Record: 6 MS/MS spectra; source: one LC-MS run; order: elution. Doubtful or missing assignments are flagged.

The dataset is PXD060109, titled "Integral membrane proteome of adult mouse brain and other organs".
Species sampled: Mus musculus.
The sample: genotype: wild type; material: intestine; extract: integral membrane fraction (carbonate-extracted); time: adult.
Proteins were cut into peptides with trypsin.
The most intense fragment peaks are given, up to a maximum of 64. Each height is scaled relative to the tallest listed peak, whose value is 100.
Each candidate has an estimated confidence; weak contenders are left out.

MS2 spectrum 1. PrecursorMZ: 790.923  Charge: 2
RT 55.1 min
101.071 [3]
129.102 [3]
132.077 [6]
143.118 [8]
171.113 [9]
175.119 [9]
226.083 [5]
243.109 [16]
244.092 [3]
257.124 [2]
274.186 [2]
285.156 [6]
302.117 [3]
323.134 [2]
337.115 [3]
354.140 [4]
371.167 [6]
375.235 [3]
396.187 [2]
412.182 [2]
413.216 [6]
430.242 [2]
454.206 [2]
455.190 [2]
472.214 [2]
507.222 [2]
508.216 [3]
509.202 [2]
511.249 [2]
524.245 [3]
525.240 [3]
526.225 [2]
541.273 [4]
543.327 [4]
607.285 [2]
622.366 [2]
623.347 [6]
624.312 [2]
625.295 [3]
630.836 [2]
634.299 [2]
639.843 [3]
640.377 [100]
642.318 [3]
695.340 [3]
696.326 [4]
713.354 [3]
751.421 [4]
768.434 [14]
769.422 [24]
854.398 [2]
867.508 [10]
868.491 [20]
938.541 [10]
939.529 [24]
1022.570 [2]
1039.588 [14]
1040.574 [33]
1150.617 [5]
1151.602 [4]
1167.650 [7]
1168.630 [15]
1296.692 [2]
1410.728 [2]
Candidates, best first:
* AVNQQTAVQ(deam)PPATVR - 95%
Marked peaks:
| m/z | ion |
|---|---|
| 175.119 | y1 |
| 274.186 | y2 |
| 375.235 | y3 |
| 543.327 | y5 |
| 640.377 | y6 |
| 769.422 | y7 |
| 868.491 | y8 |
| 939.529 | y9 |
| 1040.574 | y10 |
| 1168.630 | y11 |
| 1296.692 | y12 |
| 1410.728 | y13 |
| 171.113 | b2 |
| 285.156 | b3 |
| 413.216 | b4 |
| 541.273 | b5 |
| 642.318 | b6 |
| 713.354 | b7 |
| 622.366 | y6-H2O |
| 623.347 | y6-NH3 |
| 1022.570 | y10-H2O |
| 1150.617 | y11-H2O |
| 1151.602 | y11-NH3 |
| 639.843 | y12-H2O(2+) |
| 396.187 | b4-NH3 |
| 524.245 | b5-NH3 |
| 624.312 | b6-H2O |
| 625.295 | b6-NH3 |
| 695.340 | b7-H2O |
| 696.326 | b7-NH3 |
| 143.118 | a2 |
| 243.109 | int NQ |
| 257.124 | int QQ |
| 371.167 | int NQQ |
| 472.214 | int NQQT |
| 101.071 | imm Q |

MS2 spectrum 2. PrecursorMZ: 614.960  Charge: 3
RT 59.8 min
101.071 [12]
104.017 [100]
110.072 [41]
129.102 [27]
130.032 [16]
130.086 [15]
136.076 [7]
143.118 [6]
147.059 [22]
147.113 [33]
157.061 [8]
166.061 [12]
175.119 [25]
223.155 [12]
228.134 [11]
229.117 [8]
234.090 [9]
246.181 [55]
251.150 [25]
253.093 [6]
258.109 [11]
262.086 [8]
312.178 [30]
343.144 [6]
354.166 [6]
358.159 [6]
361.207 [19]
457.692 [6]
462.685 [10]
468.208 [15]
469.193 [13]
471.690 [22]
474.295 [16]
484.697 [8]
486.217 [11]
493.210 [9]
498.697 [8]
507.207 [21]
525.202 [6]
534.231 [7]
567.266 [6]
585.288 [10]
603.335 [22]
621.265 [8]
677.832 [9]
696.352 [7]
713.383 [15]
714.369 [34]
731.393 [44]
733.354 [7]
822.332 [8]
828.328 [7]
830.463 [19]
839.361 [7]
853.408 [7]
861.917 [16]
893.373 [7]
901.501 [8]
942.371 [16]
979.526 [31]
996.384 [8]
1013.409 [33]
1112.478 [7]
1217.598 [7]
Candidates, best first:
* C(pam)SVQHDSNAVQELDVK - 75%
* other - 25%
Marked peaks:
| m/z | ion |
|---|---|
| 147.113 | y1 |
| 246.181 | y2 |
| 361.207 | y3 |
| 474.295 | y4 |
| 603.335 | y5 |
| 731.393 | y6 |
| 830.463 | y7 |
| 901.501 | y8 |
| 1217.598 | y11 |
| 677.832 | y12(2+) |
| 262.086 | b2 |
| 828.328 | b7 |
| 942.371 | b8 |
| 471.690 | b8(2+) |
| 1013.409 | b9 |
| 507.207 | b9(2+) |
| 1112.478 | b10 |
| 129.102 | y1-H2O |
| 130.086 | y1-NH3 |
| 713.383 | y6-H2O |
| 714.369 | y6-NH3 |
| 733.354 | y13-NH3(2+) |
| 343.144 | b3-H2O |
| 462.685 | b8-H2O(2+) |
| 996.384 | b9-NH3 |
| 498.697 | b9-NH3(2+) |
| 147.059 | a1 |
| 234.090 | a2 |
| 228.134 | int VQ |
| 229.117 | int LD |
| 253.093 | int HD |
| 258.109 | int QE |
| 358.159 | int ELD |
| 486.217 | int QELD |
| 101.071 | imm Q |
| 110.072 | imm H |

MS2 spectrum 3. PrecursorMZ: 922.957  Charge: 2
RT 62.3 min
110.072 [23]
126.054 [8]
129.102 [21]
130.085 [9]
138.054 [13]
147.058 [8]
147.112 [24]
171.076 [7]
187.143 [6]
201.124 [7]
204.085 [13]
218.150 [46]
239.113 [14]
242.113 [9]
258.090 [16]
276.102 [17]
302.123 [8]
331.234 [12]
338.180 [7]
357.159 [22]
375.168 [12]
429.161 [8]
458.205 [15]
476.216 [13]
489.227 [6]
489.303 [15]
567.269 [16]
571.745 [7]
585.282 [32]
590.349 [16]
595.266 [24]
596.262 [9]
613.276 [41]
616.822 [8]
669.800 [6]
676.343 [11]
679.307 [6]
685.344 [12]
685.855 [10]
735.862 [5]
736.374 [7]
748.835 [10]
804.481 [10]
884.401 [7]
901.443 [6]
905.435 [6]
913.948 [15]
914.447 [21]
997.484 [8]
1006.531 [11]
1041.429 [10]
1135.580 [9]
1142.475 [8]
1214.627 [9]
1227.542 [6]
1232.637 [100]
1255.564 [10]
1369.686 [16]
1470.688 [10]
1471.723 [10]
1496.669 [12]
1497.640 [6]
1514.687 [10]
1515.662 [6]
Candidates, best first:
* C(pam)TVTHPESDTLTGTIAK - 75%
* other - 25%
Marked peaks:
| m/z | ion |
|---|---|
| 147.112 | y1 |
| 218.150 | y2 |
| 331.234 | y3 |
| 489.303 | y5 |
| 590.349 | y6 |
| 804.481 | y8 |
| 1006.531 | y10 |
| 1135.580 | y11 |
| 1232.637 | y12 |
| 616.822 | y12(2+) |
| 1369.686 | y13 |
| 685.344 | y13(2+) |
| 276.102 | b2 |
| 375.168 | b3 |
| 476.216 | b4 |
| 613.276 | b5 |
| 1041.429 | b9 |
| 1142.475 | b10 |
| 571.745 | b10(2+) |
| 1255.564 | b11 |
| 1514.687 | b14 |
| 129.102 | y1-H2O |
| 130.085 | y1-NH3 |
| 201.124 | y2-NH3 |
| 1214.627 | y12-H2O |
| 676.343 | y13-H2O(2+) |
| 258.090 | b2-H2O |
| 357.159 | b3-H2O |
| 458.205 | b4-H2O |
| 595.266 | b5-H2O |
| 669.800 | b12-H2O(2+) |
| 1496.669 | b14-H2O |
| 748.835 | b14-H2O(2+) |
| 147.058 | a1 |
| 585.282 | a5 |
| 913.948 | p-H2O(2+) |
| 914.447 | p-NH3(2+) |
| 239.113 | int TH |
| 338.180 | int VTH |
| 429.161 | int PESD |
| 110.072 | imm H |

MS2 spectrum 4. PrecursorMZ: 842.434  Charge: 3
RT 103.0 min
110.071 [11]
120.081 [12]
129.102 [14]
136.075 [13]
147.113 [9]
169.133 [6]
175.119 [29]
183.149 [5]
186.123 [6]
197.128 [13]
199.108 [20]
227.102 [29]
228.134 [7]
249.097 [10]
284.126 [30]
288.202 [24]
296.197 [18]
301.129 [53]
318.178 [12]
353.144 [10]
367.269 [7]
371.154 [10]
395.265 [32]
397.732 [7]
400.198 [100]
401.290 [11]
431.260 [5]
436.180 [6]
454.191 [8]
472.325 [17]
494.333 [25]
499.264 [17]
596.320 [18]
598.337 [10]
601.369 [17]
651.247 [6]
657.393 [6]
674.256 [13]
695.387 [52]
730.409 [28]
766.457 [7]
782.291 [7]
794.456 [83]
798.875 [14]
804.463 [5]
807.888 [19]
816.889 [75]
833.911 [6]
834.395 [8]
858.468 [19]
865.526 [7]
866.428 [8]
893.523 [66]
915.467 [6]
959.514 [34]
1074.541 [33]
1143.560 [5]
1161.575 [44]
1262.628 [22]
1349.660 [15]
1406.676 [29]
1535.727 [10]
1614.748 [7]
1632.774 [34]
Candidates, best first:
* YHVPVVVVPEGSTSDTQEQ(deam)AILR - 99%
Marked peaks:
| m/z | ion |
|---|---|
| 175.119 | y1 |
| 288.202 | y2 |
| 401.290 | y3 |
| 472.325 | y4 |
| 601.369 | y5 |
| 730.409 | y6 |
| 858.468 | y7 |
| 959.514 | y8 |
| 1074.541 | y9 |
| 1161.575 | y10 |
| 1262.628 | y11 |
| 1349.660 | y12 |
| 1406.676 | y13 |
| 1535.727 | y14 |
| 1632.774 | y15 |
| 816.889 | y15(2+) |
| 866.428 | y16(2+) |
| 301.129 | b2 |
| 400.198 | b3 |
| 596.320 | b5 |
| 695.387 | b6 |
| 794.456 | b7 |
| 397.732 | b7(2+) |
| 893.523 | b8 |
| 1143.560 | y10-H2O |
| 1614.748 | y15-H2O |
| 807.888 | y15-H2O(2+) |
| 766.457 | a7 |
| 865.526 | a8 |
| 169.133 | int VP-CO |
| 197.128 | int VP |
| 199.108 | int PE-CO |
| 227.102 | int PE |
| 284.126 | int PEG |
| 296.197 | int VPV |
| 371.154 | int PEGS |
| 395.265 | int VPVV |
| 494.333 | int PVVVV |
| 110.071 | imm H |
| 136.075 | imm Y |

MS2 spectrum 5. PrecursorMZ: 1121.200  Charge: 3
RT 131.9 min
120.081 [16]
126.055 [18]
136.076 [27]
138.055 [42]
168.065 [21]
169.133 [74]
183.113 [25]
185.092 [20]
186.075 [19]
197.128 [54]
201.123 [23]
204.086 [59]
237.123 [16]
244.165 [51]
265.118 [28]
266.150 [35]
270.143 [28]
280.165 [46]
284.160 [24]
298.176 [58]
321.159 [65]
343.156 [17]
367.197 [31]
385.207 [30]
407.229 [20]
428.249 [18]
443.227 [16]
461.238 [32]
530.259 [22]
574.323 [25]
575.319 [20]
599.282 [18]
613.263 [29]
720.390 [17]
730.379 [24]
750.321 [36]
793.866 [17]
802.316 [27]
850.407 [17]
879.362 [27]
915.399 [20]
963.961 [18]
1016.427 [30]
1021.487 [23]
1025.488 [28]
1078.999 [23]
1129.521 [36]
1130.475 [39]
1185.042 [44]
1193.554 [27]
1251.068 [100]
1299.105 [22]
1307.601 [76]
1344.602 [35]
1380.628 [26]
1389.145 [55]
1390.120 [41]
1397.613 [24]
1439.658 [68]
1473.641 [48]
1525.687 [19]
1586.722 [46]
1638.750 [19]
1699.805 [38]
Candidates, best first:
* LSSPVTYIDQTDDNIIIETLNHEHYEC(pam)K - 75%
* other - 25%
Marked peaks:
| m/z | ion |
|---|---|
| 321.159 | y2 |
| 613.263 | y4 |
| 750.321 | y5 |
| 879.362 | y6 |
| 1016.427 | y7 |
| 1130.475 | y8 |
| 1344.602 | y10 |
| 1473.641 | y11 |
| 1586.722 | y12 |
| 793.866 | y12(2+) |
| 1699.805 | y13 |
| 850.407 | y13(2+) |
| 963.961 | y15(2+) |
| 1021.487 | y16(2+) |
| 1078.999 | y17(2+) |
| 1129.521 | y18(2+) |
| 1193.554 | y19(2+) |
| 1251.068 | y20(2+) |
| 1307.601 | y21(2+) |
| 1389.145 | y22(2+) |
| 1439.658 | y23(2+) |
| 1025.488 | y25(3+) |
| 201.123 | b2 |
| 385.207 | b4 |
| 1185.042 | y19-NH3(2+) |
| 1299.105 | y21-NH3(2+) |
| 1380.628 | y22-NH3(2+) |
| 183.113 | b2-H2O |
| 270.143 | b3-H2O |
| 367.197 | b4-H2O |
| 730.379 | b7-H2O |
| 169.133 | int PV-CO |
| 185.092 | int SP |
| 197.128 | int PV |
| 237.123 | int TY-CO |
| 265.118 | int TY |
| 266.150 | int SPV-H2O |
| 280.165 | int PVT-H2O |
| 284.160 | int SPV |
| 298.176 | int PVT |
| 461.238 | int PVTY |
| 574.323 | int PVTYI |
| 136.076 | imm Y |

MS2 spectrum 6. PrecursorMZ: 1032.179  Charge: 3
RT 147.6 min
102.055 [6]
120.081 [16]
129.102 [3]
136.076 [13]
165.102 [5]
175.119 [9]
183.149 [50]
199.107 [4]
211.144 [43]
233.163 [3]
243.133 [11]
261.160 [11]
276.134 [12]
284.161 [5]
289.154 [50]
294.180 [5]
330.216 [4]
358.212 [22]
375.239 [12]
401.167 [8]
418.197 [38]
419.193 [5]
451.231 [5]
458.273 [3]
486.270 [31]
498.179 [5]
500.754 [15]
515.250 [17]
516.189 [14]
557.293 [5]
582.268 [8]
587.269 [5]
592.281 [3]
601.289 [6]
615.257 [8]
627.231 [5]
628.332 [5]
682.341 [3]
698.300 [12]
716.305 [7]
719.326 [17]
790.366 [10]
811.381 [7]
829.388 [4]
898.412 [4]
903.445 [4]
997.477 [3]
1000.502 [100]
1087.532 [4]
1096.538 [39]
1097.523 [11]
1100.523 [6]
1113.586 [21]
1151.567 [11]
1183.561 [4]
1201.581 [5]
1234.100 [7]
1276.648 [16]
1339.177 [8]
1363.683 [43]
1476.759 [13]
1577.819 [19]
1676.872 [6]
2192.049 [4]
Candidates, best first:
* (fo)-FLEPIFQPTSDDVTISYLPLAHMFER - 90%
Marked peaks:
| m/z | ion |
|---|---|
| 175.119 | y1 |
| 451.231 | y3 |
| 582.268 | y4 |
| 719.326 | y5 |
| 790.366 | y6 |
| 500.754 | y8(2+) |
| 1113.586 | y9 |
| 557.293 | y9(2+) |
| 1276.648 | y10 |
| 1363.683 | y11 |
| 682.341 | y11(2+) |
| 1476.759 | y12 |
| 1577.819 | y13 |
| 1676.872 | y14 |
| 997.477 | y17(2+) |
| 1096.538 | y19(2+) |
| 1234.100 | y21(2+) |
| 1339.177 | y23(2+) |
| 289.154 | b2 |
| 418.197 | b3 |
| 515.250 | b4 |
| 628.332 | b5 |
| 903.445 | b7 |
| 1000.502 | b8 |
| 2192.049 | b19 |
| 1087.532 | y19-H2O(2+) |
| 1151.567 | y20-H2O(2+) |
| 261.160 | a2 |
| 183.149 | int PI-CO |
| 199.107 | int PT |
| 211.144 | int PI |
| 243.133 | int LE |
| 276.134 | int FQ |
| 358.212 | int PIF |
| 401.167 | int PTSD |
| 486.270 | int PIFQ |
| 516.189 | int PTSDD |
| 615.257 | int PTSDDV |
| 102.055 | imm E |
| 120.081 | imm F |
| 136.076 | imm Y |